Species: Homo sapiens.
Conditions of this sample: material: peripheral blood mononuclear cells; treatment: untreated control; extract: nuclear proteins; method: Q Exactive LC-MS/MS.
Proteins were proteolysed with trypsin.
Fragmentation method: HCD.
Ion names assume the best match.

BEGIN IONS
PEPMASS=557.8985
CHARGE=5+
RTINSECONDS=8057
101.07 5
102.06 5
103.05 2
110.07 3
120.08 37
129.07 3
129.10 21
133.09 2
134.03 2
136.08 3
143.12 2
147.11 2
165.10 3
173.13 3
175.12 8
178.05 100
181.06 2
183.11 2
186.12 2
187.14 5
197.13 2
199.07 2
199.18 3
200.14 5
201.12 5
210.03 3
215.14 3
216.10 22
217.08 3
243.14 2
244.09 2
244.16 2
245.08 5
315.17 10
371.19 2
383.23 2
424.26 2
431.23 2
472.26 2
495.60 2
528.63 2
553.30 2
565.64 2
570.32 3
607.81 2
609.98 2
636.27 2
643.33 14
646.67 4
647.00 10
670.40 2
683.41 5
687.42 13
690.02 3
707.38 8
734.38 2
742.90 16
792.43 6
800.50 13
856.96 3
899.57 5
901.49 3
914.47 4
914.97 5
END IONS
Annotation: 101.07 immonium Q, 102.06 immonium E, 120.08 immonium F, 175.12 y1, 183.11 b2-NH3, 200.14 b2, 371.19 internal LEQ, 424.26 b4-H2O, 431.23 y3, 495.60 y12+++, 528.63 y13+++, 553.30 b5-NH3, 570.32 b5, 607.81 y9++, 643.33 y10++, 683.41 b6, 707.38 y11++, 734.38 y12-NH3++, 742.90 y12++, 792.43 y13++, 856.96 y14++, 914.47 b16++, 914.97 b16++ iso1
Possible sequences: {"AKLEQLFQDEVAKAQQLREEQQR": "very high"}
Modifications: none
Error: +1.5 ppm
Matched intensity: 34%
Cleavages seen: 12 of 22
Precursor neutral mass: 2784.456 Da
Residues whose order the peaks leave open: A1-K2, L3-Q5, F7-D9, L17-E20